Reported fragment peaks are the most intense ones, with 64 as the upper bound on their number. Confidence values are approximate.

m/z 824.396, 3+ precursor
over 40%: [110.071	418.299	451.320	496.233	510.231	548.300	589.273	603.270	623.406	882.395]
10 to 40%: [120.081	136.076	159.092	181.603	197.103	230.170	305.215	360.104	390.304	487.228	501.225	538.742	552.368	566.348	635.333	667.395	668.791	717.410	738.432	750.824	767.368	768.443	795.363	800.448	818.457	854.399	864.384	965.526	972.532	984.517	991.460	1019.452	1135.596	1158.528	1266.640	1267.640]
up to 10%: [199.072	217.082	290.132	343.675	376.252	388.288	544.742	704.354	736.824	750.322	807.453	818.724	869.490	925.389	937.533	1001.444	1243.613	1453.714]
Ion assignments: 110.071 [H immonium], 120.081 [F immonium], 136.076 [Y immonium], 159.092 [W immonium], 305.215 [intact tag], 376.252 [b(1)], 451.320 [y(1)], 501.225 [b(7)-H2O++], 510.231 [b(7)++], 548.300 [b(3)], 552.368 [y(2)], 603.270 [b(8)++], 623.406 [y(3)], 635.333 [b(4)], 668.791 [b(9)++], 738.432 [y(4)], 750.322 [b(10)++], 767.368 [a(5)], 795.363 [b(5)], 807.453 [y(5)-H2O], 818.724 [parent-NH3+++], 854.399 [a(6)], 864.384 [b(6)-H2O], 882.395 [b(6)], 972.532 [y(6)], 991.460 [a(7)], 1001.444 [b(7)-H2O], 1019.452 [b(7)], 1135.596 [y(7)], 1266.640 [y(8)], 1267.640 [y(8) iso1]
Interpretation: [+304.2071]-AGDSC[+57.0215]SHWMYFSDATK[+304.2071], 99%
Mods: a TMTpro tag on the N-terminus, carbamidomethylation on C5 and a TMTpro tag on K16 | Monoisotopic mass: 2470.1543 Da | Matched intensity: 59% | Source protein: Bridge-like lipid transfer protein family member 3B (Bltp3b, A2RSJ4) | Residues: 368-383 | Protein's organism: Mus musculus | Precursor neutral mass: 2470.166 Da | Residues the ladder does not order: G2-D3, F11-S12

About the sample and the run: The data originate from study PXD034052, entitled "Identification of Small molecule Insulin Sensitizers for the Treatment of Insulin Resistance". Sample organism: Mus musculus. Sample conditions: multiplex: pooled TMTpro-16plex channels of mixed experimental conditions. enzyme=trypsin. The fragmentation method was HCD, and the measurements were made on Orbitrap Eclipse.